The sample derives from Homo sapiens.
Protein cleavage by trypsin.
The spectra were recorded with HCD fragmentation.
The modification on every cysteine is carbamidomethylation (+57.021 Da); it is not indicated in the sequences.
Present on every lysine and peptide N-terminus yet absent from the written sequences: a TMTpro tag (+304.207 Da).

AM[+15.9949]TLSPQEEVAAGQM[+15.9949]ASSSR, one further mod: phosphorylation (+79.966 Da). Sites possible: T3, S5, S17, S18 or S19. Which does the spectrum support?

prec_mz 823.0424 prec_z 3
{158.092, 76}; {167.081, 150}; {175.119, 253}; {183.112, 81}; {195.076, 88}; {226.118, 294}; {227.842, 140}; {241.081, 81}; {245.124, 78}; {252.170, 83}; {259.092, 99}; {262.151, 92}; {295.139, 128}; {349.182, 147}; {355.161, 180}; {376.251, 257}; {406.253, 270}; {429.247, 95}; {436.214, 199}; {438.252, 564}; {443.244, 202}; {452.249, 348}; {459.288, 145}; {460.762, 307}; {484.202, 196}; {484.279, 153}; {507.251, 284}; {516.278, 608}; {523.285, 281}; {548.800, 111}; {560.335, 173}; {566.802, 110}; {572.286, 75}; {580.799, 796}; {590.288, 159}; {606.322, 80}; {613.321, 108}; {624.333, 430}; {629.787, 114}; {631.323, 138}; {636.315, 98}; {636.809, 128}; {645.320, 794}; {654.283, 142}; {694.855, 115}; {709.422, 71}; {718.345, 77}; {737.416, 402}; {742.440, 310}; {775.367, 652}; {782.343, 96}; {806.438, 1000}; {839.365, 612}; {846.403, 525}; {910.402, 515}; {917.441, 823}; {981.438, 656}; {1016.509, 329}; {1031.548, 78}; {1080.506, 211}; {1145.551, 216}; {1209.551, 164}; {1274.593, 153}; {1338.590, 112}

site: S5 | peptide: AM[+15.9949]TLS[+79.9663]PQEEVAAGQM[+15.9949]ASSSR. Supporting ion data: b3 at 624.333 and b4 at 737.416. Fit: S5, not T3. y8 at 839.365, y9 at 910.402 and y10 at 981.438 will fit S5 but will not fit S17. Judged by y8 at 839.365, y9 at 910.402 and y10 at 981.438, the fit is to S5 and not to S18.

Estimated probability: 0.99
Explained peaks: 175.12 = y1 | 262.15 = y2 | 349.18 = y3 | 436.21 = y4 | 507.25 = y5 | 654.28 = y6 | 782.34 = y7 | 839.37 = y8 | 910.40 = y9 | 981.44 = y10 | 1080.51 = y11 | 1209.55 = y12 | 1338.59 = y13 | 376.25 = b1 | 523.29 = b2 | 624.33 = b3 | 737.42 = b4 | 158.09 = y1-NH3 | 245.12 = y2-NH3 | 590.29 = y6-CH4SO | 718.35 = y7-CH4SO | 775.37 = y8-CH4SO | 846.40 = y9-CH4SO | 917.44 = y10-CH4SO | 1016.51 = y11-CH4SO | 1145.55 = y12-CH4SO | 1274.59 = y13-CH4SO | 459.29 = b2-CH4SO | 560.34 = b3-CH4SO | 606.32 = b3-H2O | 806.44 = b5-H3PO4 | 1031.55 = b7-H3PO4 | 709.42 = a4 | 355.16 = internal PQE | 484.20 = internal PQEE